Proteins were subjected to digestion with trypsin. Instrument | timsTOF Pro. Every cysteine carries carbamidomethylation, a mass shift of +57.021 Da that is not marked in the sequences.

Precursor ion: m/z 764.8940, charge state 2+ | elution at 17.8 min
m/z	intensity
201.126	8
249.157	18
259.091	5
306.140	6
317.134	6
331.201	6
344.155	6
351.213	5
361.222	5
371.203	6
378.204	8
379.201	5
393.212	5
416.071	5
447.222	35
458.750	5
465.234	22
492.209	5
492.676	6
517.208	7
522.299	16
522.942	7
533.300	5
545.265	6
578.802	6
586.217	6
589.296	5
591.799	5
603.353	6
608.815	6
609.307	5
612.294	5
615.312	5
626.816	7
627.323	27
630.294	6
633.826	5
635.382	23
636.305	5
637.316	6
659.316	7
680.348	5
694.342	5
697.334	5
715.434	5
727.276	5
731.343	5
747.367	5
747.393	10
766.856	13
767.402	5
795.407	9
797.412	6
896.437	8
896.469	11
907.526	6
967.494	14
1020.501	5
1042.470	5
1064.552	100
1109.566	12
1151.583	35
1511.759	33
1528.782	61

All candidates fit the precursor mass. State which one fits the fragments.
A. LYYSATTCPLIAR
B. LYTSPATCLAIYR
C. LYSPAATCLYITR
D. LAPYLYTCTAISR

B
How many b and y ions match? 1 for A, 10 for B, 1 for C and 0 for D.

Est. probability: 99%
Peaks accounted for: a2 249.157, b3 378.204, b4-H2O 447.222, b4 465.234, y4 522.299, b6-H2O 615.312, y11^2 626.816, y5 635.382, y6 795.407, y7 896.469, y8 967.494, y9 1064.552, y10 1151.583, p 1528.782